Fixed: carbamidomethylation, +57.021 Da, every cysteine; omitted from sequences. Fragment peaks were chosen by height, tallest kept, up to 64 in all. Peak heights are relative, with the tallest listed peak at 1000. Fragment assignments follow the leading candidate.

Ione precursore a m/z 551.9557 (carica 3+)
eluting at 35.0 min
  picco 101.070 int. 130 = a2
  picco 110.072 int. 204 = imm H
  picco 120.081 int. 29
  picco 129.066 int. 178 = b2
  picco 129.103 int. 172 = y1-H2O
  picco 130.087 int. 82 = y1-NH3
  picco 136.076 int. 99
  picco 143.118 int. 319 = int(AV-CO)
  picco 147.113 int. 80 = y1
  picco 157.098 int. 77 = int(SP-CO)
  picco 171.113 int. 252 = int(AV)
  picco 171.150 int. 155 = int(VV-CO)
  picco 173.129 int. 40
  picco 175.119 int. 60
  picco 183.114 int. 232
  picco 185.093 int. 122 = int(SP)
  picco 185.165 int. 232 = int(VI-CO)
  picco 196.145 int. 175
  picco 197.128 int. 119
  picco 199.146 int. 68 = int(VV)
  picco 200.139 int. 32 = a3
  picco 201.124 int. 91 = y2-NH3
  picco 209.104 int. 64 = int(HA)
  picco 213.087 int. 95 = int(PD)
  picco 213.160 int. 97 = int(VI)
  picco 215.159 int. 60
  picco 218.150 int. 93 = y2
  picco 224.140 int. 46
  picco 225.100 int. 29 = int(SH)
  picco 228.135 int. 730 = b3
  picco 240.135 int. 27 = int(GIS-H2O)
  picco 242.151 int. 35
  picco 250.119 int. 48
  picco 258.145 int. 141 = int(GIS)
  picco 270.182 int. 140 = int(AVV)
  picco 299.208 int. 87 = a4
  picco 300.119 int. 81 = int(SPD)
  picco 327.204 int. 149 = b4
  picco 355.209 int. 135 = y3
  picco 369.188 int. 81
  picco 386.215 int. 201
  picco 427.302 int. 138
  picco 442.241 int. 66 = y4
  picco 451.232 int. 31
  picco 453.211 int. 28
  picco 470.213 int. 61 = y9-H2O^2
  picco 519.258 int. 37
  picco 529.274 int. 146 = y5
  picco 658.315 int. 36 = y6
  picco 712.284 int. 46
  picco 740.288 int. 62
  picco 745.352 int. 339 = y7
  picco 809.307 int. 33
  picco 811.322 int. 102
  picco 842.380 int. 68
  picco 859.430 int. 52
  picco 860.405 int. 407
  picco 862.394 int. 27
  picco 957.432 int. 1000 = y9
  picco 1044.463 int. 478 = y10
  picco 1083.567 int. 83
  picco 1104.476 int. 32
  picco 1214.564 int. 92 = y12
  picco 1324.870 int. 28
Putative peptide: GAVVIGISPDSESSHAK (99%)
Modifications: none | Elemental formula: C70H116N20O26 | Bonds covered: 13 of 16 | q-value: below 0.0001 | From protein: thioredoxin-dependent peroxiredoxin (ygaF, A0A0B7H0Z3) | Protein positions: 62-78 | Order taken from the database: G1-A2, G6-I7, P9-D10

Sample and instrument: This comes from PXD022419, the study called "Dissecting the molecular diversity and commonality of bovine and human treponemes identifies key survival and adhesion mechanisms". Recorded for this sample: material: cell pellet. Digestion of the proteins employed trypsin. MS/MS acquired on Q Exactive.